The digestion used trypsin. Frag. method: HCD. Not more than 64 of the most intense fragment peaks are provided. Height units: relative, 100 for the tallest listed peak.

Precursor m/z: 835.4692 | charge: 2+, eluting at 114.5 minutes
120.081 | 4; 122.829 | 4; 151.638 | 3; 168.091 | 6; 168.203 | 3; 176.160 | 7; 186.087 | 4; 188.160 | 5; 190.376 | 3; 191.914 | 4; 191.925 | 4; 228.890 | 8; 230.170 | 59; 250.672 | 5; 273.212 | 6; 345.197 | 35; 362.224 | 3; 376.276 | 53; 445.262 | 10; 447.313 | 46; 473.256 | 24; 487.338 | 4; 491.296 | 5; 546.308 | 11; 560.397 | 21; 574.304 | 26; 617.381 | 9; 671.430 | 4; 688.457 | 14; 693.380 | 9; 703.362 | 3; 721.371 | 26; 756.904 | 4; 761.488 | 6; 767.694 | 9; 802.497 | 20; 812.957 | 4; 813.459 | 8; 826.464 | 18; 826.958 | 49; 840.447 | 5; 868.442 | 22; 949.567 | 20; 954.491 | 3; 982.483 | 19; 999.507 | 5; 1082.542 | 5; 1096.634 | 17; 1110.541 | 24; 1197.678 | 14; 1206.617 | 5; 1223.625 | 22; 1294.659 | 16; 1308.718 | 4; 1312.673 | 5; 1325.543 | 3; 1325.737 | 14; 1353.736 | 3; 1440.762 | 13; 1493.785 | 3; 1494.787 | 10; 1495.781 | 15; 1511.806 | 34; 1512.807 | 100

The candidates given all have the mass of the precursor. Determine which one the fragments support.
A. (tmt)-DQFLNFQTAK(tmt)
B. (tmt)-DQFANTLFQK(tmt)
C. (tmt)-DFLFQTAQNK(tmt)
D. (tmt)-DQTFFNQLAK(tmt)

D; (tmt)-DQTFFNQLAK(tmt). Series b and y, matched ions: 8 for A, 6 for B, 4 for C and 18 for D.

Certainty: firm, 99%
Peak annotations: 230.17 -> cleaved tag | 376.28 -> y1 | 826.96 -> parent-NH3(2+) | 447.31 -> y2 | 345.20 -> b1 | 721.37 -> b4 | 574.30 -> b3 | 1110.54 -> b7 | 473.26 -> b2 | 1223.63 -> b8 | 868.44 -> b5 | 560.40 -> y3 | 802.50 -> y5 | 949.57 -> y6 | 982.48 -> b6 | 826.46 -> parent-H2O(2+) | 1096.63 -> y7 | 1294.66 -> b9 | 688.46 -> y4 | 1197.68 -> y8 | 1325.74 -> y9 | 546.31 -> a3 | 445.26 -> a2 | 693.38 -> a4 | 1082.54 -> a7 | 840.45 -> a5 | 120.08 -> imm(F) | 1308.72 -> y9-NH3 | 671.43 -> y4-NH3 | 954.49 -> a6 | 703.36 -> b4-H2O